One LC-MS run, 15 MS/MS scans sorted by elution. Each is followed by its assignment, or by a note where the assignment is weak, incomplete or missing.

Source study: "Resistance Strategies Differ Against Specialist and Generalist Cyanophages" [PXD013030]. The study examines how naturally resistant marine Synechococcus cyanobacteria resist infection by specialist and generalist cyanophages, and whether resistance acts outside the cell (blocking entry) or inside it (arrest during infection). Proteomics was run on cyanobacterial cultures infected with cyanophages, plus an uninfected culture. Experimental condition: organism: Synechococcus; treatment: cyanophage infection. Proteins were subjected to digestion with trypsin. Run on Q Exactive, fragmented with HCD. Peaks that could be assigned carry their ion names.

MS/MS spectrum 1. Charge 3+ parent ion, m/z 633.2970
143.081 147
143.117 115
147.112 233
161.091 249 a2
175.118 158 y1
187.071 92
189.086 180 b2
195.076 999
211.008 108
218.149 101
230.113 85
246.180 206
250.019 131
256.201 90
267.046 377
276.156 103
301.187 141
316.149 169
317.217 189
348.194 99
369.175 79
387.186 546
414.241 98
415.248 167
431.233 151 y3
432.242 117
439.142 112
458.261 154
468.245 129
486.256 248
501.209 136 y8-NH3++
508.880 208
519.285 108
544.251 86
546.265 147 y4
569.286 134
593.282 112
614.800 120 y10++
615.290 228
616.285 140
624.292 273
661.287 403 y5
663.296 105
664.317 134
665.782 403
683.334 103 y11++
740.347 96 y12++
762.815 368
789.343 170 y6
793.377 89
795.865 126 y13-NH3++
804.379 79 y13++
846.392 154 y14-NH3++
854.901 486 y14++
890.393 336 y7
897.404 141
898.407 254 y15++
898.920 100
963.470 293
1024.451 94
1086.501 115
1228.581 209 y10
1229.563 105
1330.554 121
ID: TSTQNHPLQTQDDQQR with an M+1 precursor (0.99)
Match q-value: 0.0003
Measured neutral mass: 1896.869 Da (M+1 peak)

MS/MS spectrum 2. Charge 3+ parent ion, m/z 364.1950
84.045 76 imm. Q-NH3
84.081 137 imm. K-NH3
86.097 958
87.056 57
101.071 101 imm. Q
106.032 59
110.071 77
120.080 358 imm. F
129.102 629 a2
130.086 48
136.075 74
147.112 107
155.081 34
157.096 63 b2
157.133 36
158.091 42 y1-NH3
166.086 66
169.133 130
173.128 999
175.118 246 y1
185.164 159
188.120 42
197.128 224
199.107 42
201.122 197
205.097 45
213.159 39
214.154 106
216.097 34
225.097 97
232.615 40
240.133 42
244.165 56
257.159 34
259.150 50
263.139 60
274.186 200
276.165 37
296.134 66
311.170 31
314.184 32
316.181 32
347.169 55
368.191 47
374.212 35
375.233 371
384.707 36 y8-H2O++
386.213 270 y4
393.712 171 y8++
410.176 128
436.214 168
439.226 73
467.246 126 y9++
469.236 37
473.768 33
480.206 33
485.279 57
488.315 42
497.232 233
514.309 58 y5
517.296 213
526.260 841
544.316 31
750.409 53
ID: GVFGSQKPGGR with an M+1 precursor (0.55)
Measured neutral mass: 1089.563 Da (M+1 peak)

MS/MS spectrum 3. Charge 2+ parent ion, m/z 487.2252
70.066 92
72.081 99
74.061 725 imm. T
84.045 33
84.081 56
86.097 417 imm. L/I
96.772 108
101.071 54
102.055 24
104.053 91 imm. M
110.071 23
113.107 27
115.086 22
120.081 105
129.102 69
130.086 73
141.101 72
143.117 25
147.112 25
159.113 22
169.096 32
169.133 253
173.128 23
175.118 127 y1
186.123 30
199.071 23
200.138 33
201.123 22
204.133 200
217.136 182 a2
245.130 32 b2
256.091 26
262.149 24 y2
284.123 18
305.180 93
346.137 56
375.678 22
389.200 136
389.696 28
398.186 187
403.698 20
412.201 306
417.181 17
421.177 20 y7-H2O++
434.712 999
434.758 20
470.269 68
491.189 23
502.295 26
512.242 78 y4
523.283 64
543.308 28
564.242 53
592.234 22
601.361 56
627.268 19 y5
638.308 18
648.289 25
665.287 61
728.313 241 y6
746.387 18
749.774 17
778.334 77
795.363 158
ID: LMTDSYSR with an M+1 precursor (0.75)
Measured neutral mass: 972.436 Da (M+1 peak)

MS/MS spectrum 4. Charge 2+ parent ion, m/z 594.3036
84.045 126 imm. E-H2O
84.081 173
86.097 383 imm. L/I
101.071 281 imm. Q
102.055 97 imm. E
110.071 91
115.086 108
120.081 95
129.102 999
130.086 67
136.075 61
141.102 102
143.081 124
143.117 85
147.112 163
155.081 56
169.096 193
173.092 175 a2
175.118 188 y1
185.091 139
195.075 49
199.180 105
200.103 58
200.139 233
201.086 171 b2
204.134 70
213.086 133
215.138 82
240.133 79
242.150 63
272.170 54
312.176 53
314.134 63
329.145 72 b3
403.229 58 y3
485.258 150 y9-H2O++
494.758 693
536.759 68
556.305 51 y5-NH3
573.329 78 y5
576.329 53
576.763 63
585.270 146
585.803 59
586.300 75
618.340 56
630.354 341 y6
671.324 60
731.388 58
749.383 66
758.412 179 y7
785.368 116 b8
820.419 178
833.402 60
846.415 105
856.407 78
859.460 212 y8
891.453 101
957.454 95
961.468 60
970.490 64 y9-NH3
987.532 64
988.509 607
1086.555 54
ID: AEQTQGGLIS[+27.9949]R (0.90)
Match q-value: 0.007
Measured neutral mass: 1186.593 Da

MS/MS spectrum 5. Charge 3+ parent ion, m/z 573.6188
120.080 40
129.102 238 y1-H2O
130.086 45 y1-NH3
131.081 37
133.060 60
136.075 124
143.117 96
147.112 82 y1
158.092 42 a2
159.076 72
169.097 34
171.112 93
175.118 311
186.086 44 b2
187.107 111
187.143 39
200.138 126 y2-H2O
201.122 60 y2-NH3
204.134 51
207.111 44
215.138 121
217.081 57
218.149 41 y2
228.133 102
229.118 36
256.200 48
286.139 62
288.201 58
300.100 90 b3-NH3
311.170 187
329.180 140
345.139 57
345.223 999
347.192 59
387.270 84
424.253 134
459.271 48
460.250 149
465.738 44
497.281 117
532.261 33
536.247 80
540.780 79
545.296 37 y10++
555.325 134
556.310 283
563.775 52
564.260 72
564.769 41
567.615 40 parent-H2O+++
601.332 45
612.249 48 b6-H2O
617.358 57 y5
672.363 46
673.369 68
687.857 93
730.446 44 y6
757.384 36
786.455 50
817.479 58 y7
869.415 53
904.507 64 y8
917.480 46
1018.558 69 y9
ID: QGMANQANSSIDK[+57.0215]VAK (0.30); alternatively QGMANQANSSID[+57.0215]KVAK (0.05)
Measured neutral mass: 1717.835 Da

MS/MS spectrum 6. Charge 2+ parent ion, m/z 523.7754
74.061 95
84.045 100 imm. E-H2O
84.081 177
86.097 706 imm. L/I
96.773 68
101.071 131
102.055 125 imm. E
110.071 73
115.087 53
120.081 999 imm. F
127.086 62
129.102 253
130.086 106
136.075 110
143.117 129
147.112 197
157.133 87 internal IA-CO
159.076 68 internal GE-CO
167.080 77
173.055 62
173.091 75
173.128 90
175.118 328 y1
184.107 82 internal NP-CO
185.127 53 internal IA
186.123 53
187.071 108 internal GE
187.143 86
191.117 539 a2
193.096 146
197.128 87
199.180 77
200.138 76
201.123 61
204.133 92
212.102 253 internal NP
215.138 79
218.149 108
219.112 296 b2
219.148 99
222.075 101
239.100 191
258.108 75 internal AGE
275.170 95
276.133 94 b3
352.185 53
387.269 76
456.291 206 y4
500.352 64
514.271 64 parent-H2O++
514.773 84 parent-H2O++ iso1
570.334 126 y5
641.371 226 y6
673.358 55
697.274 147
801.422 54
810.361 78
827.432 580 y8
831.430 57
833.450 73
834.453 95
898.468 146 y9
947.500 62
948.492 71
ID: FAGEANPIAR with an M+1 precursor (0.99)
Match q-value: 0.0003
Measured neutral mass: 1045.536 Da (M+1 peak)

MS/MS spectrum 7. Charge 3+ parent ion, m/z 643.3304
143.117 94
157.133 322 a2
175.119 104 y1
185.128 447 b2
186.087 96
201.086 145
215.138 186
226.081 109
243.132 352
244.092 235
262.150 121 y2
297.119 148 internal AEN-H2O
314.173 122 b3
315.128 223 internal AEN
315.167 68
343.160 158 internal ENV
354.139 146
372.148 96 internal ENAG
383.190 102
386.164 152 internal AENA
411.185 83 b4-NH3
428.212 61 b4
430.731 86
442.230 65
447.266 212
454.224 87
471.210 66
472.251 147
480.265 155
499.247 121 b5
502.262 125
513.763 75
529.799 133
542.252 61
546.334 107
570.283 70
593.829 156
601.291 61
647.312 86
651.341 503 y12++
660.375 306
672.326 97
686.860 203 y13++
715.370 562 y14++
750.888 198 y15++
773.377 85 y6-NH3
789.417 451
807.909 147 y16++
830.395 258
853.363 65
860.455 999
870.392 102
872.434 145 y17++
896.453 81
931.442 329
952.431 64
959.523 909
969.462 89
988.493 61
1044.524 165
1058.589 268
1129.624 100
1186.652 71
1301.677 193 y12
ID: IAENAGANGAVVAENVK[+58.0055]SR (0.35)
Measured neutral mass: 1926.969 Da

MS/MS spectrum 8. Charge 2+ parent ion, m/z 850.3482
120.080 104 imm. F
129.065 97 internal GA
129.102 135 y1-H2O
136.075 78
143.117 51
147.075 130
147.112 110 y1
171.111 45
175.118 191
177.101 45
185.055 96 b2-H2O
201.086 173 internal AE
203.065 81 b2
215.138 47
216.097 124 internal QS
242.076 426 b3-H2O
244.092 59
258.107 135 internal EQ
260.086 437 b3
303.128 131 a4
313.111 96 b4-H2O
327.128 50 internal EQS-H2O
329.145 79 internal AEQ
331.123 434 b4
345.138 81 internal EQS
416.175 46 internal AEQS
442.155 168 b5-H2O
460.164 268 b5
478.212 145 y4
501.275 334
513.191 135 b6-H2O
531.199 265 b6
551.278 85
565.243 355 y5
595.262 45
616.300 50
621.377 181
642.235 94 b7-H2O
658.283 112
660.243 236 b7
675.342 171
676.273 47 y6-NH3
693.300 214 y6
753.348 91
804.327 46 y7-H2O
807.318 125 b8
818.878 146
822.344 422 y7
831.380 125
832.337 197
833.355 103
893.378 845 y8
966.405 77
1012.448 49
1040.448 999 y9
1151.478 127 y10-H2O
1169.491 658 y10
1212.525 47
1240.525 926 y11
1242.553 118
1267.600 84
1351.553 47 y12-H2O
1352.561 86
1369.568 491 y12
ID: DSGAEAEFAEQSSES[+27.9949]K (0.45); alternatively DSGAEAEFAEQSS[+27.9949]ESK (0.45)
Measured neutral mass: 1698.682 Da

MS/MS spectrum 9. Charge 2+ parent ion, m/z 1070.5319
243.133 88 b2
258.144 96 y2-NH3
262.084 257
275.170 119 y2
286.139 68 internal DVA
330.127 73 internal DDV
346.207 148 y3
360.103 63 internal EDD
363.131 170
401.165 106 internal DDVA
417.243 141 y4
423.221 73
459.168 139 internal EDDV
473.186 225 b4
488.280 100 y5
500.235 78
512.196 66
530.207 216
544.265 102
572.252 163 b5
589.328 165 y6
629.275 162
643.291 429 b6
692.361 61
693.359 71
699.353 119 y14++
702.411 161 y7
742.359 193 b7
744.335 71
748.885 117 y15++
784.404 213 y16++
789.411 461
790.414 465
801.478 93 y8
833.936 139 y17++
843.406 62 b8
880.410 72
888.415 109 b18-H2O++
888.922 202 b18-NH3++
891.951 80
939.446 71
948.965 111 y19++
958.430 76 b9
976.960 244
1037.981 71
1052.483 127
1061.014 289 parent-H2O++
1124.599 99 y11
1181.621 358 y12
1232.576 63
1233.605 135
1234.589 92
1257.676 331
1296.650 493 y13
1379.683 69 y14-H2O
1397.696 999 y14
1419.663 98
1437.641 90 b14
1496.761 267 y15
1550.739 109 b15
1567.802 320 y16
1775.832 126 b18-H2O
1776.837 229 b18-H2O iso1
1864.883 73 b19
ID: IEDDVAVTN[+0.9840]GGHEVLTAAAQK with an M+1 precursor (0.90)
Measured neutral mass: 2139.049 Da (M+1 peak)

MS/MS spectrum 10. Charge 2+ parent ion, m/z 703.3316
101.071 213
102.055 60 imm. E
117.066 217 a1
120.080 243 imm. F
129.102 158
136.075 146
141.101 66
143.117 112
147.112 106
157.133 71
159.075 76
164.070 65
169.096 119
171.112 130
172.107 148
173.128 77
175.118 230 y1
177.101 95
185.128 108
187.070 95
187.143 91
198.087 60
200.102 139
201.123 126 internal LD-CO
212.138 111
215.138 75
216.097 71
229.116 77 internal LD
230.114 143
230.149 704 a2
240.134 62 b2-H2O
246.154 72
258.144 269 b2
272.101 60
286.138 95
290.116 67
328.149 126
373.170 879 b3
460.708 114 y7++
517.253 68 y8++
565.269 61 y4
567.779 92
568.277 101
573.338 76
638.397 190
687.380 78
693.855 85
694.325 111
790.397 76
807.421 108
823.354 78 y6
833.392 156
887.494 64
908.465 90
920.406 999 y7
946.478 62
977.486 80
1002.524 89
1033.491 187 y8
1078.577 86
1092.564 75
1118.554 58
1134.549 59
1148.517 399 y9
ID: [+57.0215]-SLDLPEEENFR (0.55)
Measured neutral mass: 1404.649 Da

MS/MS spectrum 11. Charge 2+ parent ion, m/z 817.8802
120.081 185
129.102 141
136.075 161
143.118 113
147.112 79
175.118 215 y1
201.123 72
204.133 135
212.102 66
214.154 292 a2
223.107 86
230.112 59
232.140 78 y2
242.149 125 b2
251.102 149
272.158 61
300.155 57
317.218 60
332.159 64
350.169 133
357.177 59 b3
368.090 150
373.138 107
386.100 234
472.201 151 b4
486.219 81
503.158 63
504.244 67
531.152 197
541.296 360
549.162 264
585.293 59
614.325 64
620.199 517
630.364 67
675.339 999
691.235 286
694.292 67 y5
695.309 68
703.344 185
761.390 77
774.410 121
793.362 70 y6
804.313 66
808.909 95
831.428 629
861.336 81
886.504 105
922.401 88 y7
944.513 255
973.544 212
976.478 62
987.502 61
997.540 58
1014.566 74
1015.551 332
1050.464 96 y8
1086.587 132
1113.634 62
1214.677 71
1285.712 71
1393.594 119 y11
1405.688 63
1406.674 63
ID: [+57.0215]-AIDDLQEVEWM[+15.9949]GR (0.60); alternatively [+57.0215]-AIDDLQEVEW[+15.9949]MGR (0.10)
Measured neutral mass: 1633.746 Da

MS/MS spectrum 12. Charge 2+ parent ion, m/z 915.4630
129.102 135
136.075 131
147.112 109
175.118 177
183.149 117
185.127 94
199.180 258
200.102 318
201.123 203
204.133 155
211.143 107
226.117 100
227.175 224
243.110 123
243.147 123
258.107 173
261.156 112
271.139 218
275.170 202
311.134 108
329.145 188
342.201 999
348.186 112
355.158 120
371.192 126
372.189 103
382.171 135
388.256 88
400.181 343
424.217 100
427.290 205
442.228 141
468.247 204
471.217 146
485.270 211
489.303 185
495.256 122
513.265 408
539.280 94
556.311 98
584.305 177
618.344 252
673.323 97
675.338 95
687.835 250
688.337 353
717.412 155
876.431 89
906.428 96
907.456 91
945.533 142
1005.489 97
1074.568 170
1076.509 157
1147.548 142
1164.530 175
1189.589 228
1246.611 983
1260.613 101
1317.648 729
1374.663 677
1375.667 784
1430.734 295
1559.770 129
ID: none found
Measured neutral mass: 1828.911 Da

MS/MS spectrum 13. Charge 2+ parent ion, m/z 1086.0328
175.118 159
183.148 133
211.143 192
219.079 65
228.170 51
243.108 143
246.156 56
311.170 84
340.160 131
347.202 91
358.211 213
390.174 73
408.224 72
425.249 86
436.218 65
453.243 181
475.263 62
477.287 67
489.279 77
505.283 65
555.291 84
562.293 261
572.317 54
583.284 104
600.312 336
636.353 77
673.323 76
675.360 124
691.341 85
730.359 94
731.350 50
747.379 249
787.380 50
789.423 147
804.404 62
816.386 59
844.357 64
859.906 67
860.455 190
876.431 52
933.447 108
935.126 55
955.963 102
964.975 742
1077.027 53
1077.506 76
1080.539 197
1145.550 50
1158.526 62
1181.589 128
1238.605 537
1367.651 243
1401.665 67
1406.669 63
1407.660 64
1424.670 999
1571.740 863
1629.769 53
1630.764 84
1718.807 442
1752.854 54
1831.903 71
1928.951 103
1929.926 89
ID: no reliable match
Measured neutral mass: 2170.051 Da

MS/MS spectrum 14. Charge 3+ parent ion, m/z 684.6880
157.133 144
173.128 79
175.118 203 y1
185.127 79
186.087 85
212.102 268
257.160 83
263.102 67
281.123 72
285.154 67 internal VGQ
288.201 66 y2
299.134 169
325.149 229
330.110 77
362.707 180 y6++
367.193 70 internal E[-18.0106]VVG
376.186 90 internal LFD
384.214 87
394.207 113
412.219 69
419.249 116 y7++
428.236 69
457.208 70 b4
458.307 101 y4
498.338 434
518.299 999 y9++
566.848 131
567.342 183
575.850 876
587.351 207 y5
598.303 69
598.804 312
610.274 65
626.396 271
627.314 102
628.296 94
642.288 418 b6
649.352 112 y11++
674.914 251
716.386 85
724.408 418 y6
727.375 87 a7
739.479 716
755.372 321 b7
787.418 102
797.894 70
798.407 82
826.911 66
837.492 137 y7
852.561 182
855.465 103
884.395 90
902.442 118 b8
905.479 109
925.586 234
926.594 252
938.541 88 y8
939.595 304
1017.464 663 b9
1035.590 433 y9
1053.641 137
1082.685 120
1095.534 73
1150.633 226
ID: M[+15.9949]E[-18.0106]VVGQLFDPTLHEAVLR (0.85)
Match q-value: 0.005
Measured neutral mass: 2051.042 Da

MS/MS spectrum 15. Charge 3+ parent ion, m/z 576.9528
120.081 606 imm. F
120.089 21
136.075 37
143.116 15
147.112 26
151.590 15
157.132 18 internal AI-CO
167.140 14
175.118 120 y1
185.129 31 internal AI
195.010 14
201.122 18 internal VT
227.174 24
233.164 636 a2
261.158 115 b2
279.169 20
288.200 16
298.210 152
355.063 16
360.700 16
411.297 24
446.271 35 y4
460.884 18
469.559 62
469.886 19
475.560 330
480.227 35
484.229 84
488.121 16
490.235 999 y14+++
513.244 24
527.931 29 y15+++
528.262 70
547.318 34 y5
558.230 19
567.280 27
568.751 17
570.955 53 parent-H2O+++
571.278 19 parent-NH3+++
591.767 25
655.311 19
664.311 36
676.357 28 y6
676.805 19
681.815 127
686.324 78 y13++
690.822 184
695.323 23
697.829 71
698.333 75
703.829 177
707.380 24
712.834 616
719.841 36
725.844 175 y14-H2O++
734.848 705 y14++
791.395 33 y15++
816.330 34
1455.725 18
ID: FLPGEVTSAIETSLAR with a calcium ion in place of two protons (+37.947 Da); the site is not settled (0.40)
Measured neutral mass: 1727.837 Da